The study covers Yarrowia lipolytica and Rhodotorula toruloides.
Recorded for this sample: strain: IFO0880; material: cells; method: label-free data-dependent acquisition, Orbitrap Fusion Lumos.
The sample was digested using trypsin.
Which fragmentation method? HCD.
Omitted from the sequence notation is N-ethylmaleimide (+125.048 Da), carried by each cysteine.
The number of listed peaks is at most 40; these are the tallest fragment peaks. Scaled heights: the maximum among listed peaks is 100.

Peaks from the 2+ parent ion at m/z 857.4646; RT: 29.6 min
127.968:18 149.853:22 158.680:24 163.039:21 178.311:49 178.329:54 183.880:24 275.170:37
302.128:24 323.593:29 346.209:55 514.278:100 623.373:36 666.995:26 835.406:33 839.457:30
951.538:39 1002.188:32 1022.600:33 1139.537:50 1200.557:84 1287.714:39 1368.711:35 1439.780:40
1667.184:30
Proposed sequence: GRVNPVTVQASTSAAGAK
Confidence: 90%
Modified residues: none; Mass error: -1.3 ppm; Share of listed intensity explained: 29%; Bond coverage: 5 of 17; From protein: Sorting nexin-3 (FGENESH: predicted gene_4.9, A0A0K3CCS2); Protein's organism: Rhodotorula toruloides; Neutral mass: 1712.915 Da; Residues whose order the peaks leave open: G1-N4, P5-V6, T7-Q9, A10-A14, G16-K18
Explained peaks:
y(3) 275.170
y(4) 346.209
y(14) 1287.714
b(6) 623.373
b(9) 951.538
b(14) 1368.711
b(15) 1439.780